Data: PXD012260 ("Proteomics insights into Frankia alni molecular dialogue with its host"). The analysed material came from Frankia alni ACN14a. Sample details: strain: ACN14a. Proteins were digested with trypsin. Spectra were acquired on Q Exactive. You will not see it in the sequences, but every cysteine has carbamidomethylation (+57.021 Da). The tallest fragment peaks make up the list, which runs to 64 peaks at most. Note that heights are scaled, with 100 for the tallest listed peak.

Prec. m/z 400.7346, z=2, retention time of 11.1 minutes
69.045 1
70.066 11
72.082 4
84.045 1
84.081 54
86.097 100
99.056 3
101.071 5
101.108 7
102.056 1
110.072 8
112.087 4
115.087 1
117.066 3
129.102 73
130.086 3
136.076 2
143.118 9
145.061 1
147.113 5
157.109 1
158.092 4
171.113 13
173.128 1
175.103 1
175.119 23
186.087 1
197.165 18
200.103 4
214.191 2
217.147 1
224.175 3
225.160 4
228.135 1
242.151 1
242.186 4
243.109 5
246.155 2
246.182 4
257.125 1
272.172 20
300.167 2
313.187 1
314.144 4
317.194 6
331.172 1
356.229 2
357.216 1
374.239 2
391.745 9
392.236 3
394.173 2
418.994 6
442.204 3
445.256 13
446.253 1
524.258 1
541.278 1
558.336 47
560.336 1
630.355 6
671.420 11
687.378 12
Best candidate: LGGQAQVK - confident
Calculated mass: 799.4552 Da | Error: -0.7 ppm | Intensity explained: 57% | Cleavages seen: 6 of 7 | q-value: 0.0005 | Observed mass: 799.455 Da
Ions assigned:
69.045 1 ?
70.066 11 ?
72.082 4 V immonium
84.045 1 Q-NH3 immonium
84.081 54 K-NH3 immonium
86.097 100 L/I immonium
99.056 3 ?
101.071 5 Q immonium
101.108 7 K immonium
102.056 1 ?
110.072 8 ?
112.087 4 ?
115.087 1 ?
117.066 3 ?
129.102 73 y1-H2O
130.086 3 y1-NH3
136.076 2 ?
143.118 9 a2
145.061 1 ?
147.113 5 y1
157.109 1 ?
158.092 4 ?
171.113 13 b2
173.128 1 ?
175.103 1 ?
175.119 23 ?
186.087 1 ?
197.165 18 ?
200.103 4 ?
214.191 2 ?
217.147 1 ?
224.175 3 ?
225.160 4 ?
228.135 1 b3
242.151 1 ?
242.186 4 ?
243.109 5 GGQ internal
246.155 2 ?
246.182 4 y2
257.125 1 GQA internal
272.172 20 ?
300.167 2 ?
313.187 1 ?
314.144 4 GGQA internal
317.194 6 ?
331.172 1 ?
356.229 2 y3-H2O
357.216 1 y3-NH3
374.239 2 y3
391.745 9 ?
392.236 3 ?
394.173 2 ?
418.994 6 ?
442.204 3 ?
445.256 13 ?
446.253 1 ?
524.258 1 ?
541.278 1 ?
558.336 47 ?
560.336 1 ?
630.355 6 y6
671.420 11 ?
687.378 12 y7